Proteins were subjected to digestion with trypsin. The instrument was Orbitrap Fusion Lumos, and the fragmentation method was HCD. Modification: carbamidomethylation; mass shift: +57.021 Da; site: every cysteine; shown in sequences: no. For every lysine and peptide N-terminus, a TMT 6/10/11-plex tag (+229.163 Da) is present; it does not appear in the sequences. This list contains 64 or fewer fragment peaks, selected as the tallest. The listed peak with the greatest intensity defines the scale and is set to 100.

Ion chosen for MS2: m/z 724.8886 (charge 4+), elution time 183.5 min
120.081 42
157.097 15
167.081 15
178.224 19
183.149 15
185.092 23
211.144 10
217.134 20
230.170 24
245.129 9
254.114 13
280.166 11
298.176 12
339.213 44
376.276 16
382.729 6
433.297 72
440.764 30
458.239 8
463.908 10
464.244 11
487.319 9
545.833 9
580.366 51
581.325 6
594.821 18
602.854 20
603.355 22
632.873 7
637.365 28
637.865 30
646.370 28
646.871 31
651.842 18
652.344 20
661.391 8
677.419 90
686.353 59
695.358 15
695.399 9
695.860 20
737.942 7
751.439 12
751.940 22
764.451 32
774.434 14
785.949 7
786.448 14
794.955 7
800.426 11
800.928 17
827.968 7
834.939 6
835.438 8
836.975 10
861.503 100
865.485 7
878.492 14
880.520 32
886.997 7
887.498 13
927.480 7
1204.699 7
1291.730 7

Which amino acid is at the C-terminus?
K, lysine.

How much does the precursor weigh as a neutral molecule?
2895.525 Da [(m/z − 1.00728) × 4].

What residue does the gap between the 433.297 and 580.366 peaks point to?
Measured gap 147.069 versus residue mass 147.068: a match to phenylalanine (F).

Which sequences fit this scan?
TRPGAVS(ph)PLNSPLSTTFPSPFGK 99%

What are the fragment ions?
y1 = 376.276; y2 = 433.297; y3 = 580.366; y4 = 677.419; y4++ = 339.213; y5 = 764.451; y5++ = 382.729; y6 = 861.503; b2 = 487.319; b9++ = 594.821; b10++ = 651.842; b11++ = 695.358; b13++ = 800.426; b5-NH3 = 695.399; b7-H3PO4 = 880.520; b7-H3PO4++ = 440.764; b9-H3PO4++ = 545.833; b10-H3PO4 = 1204.699; b10-H3PO4++ = 602.854; b11-H3PO4 = 1291.730; b11-H3PO4++ = 646.370; b11-H2O++ = 686.353; b13-H3PO4++ = 751.439; b14-H3PO4++ = 794.955; b14-H2O++ = 834.939; internal-SP-CO = 157.097; internal-SP-H2O = 167.081; internal-PL-CO = 183.149; internal-SP = 185.092; internal-PL = 211.144; internal-FP-CO = 217.134; internal-FP = 245.129; internal-SPL-H2O = 280.166; internal-SPL = 298.176; imm(F) = 120.081; intact tag = 230.170; b10-H3PO4++ isotope = 603.355; b11-H3PO4++ isotope = 646.871; b10++ isotope = 652.344; b11++ isotope = 695.860; b13++ isotope = 800.928; b14-H2O++ isotope = 835.438

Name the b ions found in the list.
b2, b9, b10, b11 and b13.

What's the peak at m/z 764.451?
It is y5 at m/z 764.451: the last 5 residues (SPFGK), charge 1+.

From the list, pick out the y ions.
y1, y2, y3, y4, y5 and y6.